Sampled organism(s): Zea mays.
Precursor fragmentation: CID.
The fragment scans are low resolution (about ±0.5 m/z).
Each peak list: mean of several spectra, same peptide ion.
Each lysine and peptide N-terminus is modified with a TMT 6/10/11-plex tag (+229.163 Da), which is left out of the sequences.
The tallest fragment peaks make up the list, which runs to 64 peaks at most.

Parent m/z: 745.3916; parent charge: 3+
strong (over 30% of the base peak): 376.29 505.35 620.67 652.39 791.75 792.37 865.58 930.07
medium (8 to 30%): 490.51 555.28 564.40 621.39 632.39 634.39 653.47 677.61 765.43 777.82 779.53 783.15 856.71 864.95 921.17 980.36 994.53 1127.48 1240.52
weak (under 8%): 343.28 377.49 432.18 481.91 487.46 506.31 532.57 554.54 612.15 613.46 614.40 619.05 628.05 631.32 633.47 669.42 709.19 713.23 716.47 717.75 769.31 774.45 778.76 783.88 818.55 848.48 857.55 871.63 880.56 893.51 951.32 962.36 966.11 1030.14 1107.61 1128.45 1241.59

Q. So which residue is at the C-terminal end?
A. It is lysine (K).

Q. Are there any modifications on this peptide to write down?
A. Yes, oxidation on M5.

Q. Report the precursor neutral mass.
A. From (m/z − 1.00728) × 3 we get 2233.153 Da.

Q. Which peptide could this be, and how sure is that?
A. AMSIM(ox)NSFINDIFEK
How sure: firm

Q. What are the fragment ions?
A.
y1	376.29
y2	505.35
y3	652.39
y4	765.43
y5	880.56
y6	994.53
y7	1107.61
y7^2	554.54
y8^2	628.05
b2	432.18
b4	632.39
b5	779.53
b7	980.36
b8	1127.48
b8^2	564.40
b9	1240.52
b9^2	620.67
b12^2	791.75
b13^2	865.58
b14^2	930.07
y3-H2O	634.39
b8-H2O^2	555.28
b12-H2O^2	783.15
b13-H2O^2	856.71
b14-H2O^2	921.17
y2+i	506.31
b4+i	633.47
y3+i	653.47
b8+i	1128.45
b9+i	1241.59

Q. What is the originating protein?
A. Histone H2B.3 (Q43261), residues 87 to 101; it is shared, with other genes numbering 4.

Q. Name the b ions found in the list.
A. b2, b4, b5, b7, b8, b9, b12, b13 and b14.

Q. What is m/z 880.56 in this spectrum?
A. The identity of the m/z 880.56 peak is y5: the last 5 residues (DIFEK), charge 1+.